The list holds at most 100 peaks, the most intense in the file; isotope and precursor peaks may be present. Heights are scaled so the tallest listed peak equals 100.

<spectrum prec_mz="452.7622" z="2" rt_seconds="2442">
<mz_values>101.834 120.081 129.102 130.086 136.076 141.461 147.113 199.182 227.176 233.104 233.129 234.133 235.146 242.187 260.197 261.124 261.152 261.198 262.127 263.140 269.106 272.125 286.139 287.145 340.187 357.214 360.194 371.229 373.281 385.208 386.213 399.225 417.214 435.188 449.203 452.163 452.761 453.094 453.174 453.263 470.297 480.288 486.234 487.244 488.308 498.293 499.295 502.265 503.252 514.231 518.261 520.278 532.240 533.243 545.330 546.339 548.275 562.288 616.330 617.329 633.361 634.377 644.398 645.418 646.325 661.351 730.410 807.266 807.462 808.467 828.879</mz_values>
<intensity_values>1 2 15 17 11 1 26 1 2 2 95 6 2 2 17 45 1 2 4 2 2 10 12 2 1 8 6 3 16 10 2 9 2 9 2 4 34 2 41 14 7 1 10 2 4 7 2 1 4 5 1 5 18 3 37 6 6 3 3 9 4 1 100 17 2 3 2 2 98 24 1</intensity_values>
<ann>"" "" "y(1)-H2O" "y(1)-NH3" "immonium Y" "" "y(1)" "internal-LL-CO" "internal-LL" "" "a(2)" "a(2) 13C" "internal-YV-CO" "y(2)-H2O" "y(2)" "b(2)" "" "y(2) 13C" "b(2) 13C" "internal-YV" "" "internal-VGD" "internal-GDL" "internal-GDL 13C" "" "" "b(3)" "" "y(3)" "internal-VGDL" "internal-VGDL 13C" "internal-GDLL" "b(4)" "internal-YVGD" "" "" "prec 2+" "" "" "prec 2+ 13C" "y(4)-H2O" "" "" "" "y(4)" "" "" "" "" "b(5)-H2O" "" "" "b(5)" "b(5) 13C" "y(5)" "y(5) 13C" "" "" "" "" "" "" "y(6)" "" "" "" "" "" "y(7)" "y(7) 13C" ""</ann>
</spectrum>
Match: PYVGDLLK [very strong, 99%]
Theoretical neutral mass: 903.5066 Da
Matched intensity: 81%
Backbone bonds with an ion: 7 of 7
Source protein: Small ribosomal subunit protein bS18 (rpsR, F0RHN6)
Residues: 91-98
Specificity: one end was not made by the enzyme

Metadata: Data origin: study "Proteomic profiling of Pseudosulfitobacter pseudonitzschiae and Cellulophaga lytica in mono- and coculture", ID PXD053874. Species in the dataset: Cellulophaga lytica and Pseudosulfitobacter pseudonitzschiae. Conditions of this sample: material: cells from agar colonies; medium: RMAR agar (1.2% agar). Proteolysis: trypsin. The instrument was Orbitrap Exploris 480, and the fragmentation method was HCD.